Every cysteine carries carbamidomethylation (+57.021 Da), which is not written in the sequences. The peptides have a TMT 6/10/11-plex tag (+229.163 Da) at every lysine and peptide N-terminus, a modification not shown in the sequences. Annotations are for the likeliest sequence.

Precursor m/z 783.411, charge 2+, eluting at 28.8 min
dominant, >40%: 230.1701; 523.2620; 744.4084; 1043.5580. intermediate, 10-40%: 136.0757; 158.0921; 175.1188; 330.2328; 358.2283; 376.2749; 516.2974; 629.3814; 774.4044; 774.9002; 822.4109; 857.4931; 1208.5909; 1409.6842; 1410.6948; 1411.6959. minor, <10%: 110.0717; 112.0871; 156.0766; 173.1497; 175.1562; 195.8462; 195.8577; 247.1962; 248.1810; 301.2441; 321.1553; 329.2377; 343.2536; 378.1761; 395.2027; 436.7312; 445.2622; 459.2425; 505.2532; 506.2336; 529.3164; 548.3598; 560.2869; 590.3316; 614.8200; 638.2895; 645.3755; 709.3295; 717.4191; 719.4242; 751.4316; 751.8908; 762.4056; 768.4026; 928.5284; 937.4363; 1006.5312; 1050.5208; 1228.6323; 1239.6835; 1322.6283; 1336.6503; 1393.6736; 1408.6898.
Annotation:
ion	m/z
y1	175.1188
y3	395.2027
y4	523.2620
y5	638.2895
y6	709.3295
y7	822.4109
y8	937.4363
y9	1050.5208
y11	1208.5909
b1	358.2283
b2	445.2622
b3	516.2974
b4	629.3814
b5	744.4084
b6	857.4931
b7	928.5284
b8	1043.5580
b10	1228.6323
y1-NH3	158.0921
y2-NH3	321.1553
y3-NH3	378.1761
y4-H2O	505.2532
y4-NH3	506.2336
a1	330.2328
precursor-H2O^2	774.4044
precursor-NH3^2	774.9002
imm R-NH3	112.0871
imm Y	136.0757
intact tag	230.1701
Match: QSALDLADQGYR
How sure: 0.99
PTMs: only the fixed ones
Elemental formula: C64[13C]4H109N18[15N]O23
Calculated monoisotopic mass: 1564.8048 Da
Backbone bonds with an ion: 11 of 11
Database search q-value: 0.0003
From protein: CoB--CoM heterodisulfide reductase iron-sulfur subunit A family protein (DQK91_16370, A0A6P1ZHA7)
Residues: 22-33
Organism: Oceanidesulfovibrio marinus
Neutral mass: 1564.807 Da
Peptide ends: one end was not made by the enzyme
Residues the ladder does not order: none

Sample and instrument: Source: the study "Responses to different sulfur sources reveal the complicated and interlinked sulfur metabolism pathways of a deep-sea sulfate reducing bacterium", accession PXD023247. The biological material was derived from Oceanidesulfovibrio marinus. Experimental condition: run type: fraction series; strain: CS1; material: cells. Proteins were subjected to digestion with trypsin. Fragmentation was carried out by HCD, with Q Exactive Plus as the instrument.